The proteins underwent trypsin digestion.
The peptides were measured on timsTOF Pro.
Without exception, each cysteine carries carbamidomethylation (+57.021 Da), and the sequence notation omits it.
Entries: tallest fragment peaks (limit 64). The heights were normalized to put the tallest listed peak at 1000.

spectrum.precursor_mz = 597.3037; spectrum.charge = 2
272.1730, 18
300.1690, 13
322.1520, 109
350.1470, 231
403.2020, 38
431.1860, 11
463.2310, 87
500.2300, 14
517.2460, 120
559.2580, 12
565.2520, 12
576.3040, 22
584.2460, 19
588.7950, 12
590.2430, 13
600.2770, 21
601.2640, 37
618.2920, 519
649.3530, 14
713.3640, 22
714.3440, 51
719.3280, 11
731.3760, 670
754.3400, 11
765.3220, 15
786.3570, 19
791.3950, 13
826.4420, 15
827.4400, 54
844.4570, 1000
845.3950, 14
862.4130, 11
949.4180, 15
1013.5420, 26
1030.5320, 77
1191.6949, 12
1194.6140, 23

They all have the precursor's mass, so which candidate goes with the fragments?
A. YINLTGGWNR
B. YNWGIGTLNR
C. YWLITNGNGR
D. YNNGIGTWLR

Answer: C (YWLITNGNGR). Number of matched b and y ions: 1 for A, 1 for B, 9 for C and 1 for D.

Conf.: 99%
Assigned peaks:
272.1730 → internal WL-CO
300.1690 → internal WL
322.1520 → a2+
350.1470 → b2+
403.2020 → y4+
463.2310 → b3+
517.2460 → y5+
588.7950 → parent-NH3++
600.2770 → y6-H2O+
601.2640 → y6-NH3+
618.2920 → y6+
713.3640 → y7-H2O+
714.3440 → y7-NH3+
731.3760 → y7+
791.3950 → b6+
826.4420 → y8-H2O+
844.4570 → y8+
1030.5320 → y9+